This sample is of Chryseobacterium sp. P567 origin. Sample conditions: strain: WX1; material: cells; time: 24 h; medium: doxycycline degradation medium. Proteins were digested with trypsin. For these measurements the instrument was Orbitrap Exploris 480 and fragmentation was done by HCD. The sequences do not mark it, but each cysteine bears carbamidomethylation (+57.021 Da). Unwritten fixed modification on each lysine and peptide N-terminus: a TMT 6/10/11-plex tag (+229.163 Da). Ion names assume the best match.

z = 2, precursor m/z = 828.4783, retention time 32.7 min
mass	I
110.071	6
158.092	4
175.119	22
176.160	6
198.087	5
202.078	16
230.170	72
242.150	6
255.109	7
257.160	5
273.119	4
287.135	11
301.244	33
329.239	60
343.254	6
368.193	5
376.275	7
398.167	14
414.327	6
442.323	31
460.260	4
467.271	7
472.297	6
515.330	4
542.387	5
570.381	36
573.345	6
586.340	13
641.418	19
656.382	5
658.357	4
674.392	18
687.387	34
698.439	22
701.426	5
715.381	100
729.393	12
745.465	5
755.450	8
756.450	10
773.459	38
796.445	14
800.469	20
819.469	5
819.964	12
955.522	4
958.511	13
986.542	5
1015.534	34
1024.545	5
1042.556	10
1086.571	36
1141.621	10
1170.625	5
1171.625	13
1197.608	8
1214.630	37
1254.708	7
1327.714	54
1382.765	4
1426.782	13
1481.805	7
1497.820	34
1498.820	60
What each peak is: 230.170: tag ion | 329.239: b1 | 1327.714: y12 | 1214.630: y11 | 570.381: b3 | 1086.571: y10 | 1015.534: y9 | 301.244: a1 | 442.323: b2 | 698.439: b5 | 175.119: y1 | 641.418: b4 | 958.511: y8 | 819.964: prec-NH3^2 | 1141.621: b9 | 1042.556: b8 | 1197.608: y11-NH3 | 1254.708: b10 | 242.150: int IQ | 414.327: a2 | 701.426: y6 | 1024.545: b8-H2O | 542.387: a3 | 257.160: y2-NH3 | 819.469: prec-H2O^2 | 1382.765: b11 | 955.522: b7 | 158.092: y1-NH3 | 515.330: y4
Possible identities: {"VIQAGPCSVLQVR": "near certain"}
Modifications: only the fixed ones; Formula: C69[13C]4H127N20[15N]O20S; Calculated monoisotopic mass: 1654.9392 Da; Intensity explained: 52%; Bonds covered: 11 of 12; Peptide ends: one end was not made by the enzyme; Stretches of unproven order: P6-C7